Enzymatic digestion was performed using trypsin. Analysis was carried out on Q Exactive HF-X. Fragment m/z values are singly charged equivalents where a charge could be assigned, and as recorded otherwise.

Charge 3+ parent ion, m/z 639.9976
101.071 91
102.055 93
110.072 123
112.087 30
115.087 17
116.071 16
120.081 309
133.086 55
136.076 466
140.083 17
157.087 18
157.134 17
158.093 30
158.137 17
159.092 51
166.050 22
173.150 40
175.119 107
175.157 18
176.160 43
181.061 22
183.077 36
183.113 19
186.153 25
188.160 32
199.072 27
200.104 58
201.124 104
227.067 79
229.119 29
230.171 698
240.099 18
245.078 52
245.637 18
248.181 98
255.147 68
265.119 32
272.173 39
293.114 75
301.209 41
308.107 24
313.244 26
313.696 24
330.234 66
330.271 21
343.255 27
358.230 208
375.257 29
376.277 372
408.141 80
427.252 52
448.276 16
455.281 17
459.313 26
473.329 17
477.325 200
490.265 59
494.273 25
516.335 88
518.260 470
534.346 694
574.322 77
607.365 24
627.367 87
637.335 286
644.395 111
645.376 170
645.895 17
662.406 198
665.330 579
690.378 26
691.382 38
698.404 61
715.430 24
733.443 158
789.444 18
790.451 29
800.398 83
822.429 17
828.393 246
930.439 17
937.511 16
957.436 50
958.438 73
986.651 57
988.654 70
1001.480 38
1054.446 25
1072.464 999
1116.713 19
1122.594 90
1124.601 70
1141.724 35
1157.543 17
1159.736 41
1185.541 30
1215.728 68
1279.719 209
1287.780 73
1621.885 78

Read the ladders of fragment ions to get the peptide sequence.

Neutral mass 1916.971 Da (precursor m/z 639.9976, 3+).

y fragments, read from the C-terminus, starting with one water and one proton (19.018):
y1 376.277: +357.259 = K(+229.16)
y2 477.325: +101.048 = T
y3 534.346: +57.021 = G
y4 662.406: +128.060 = Q
y5 733.443: +71.037 = A
MH+ minus the last y ion: 1184.54 = an unassigned stretch

b series from the N-terminal end, starting value H+ (1.007):
b1 358.230: +357.223 = Q with the terminal +229.16
b2 518.260: +160.030 = C(+57.02)
b3 665.330: +147.070 = F
b4 828.393: +163.063 = Y
b5 957.436: +129.043 = E
b6 1072.464: +115.028 = D
b7 1185.541: +113.077 = L/I

Calculated mass 1916.971 Da; matched peptide [TMT6plex]-QC[Carbamidomethyl]FYEDIAQGTK[TMT6plex]. The ladders do not distinguish L from I.

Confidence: 0.99
Explained peaks:
101.071 → imm Q
102.055 → imm E
120.081 → imm F
136.076 → imm Y
200.104 → internal AQ
201.124 → internal DI-28
227.067 → internal ED-18
229.119 → internal DI
230.171 → cleaved tag
245.078 → internal ED
265.119 → internal YE-28
293.114 → internal YE
308.107 → internal C[Carbamidomethyl]F
330.234 → a1
358.230 → b1
376.277 → y1
408.141 → internal YED
459.313 → y2-18
477.325 → y2
490.265 → a2
516.335 → y3-18
518.260 → b2
534.346 → y3
637.335 → a3
644.395 → y4-18
645.376 → y4-17
662.406 → y4
665.330 → b3
715.430 → y5-18
733.443 → y5
800.398 → a4
828.393 → b4
957.436 → b5
1054.446 → b6-18
1072.464 → b6
1185.541 → b7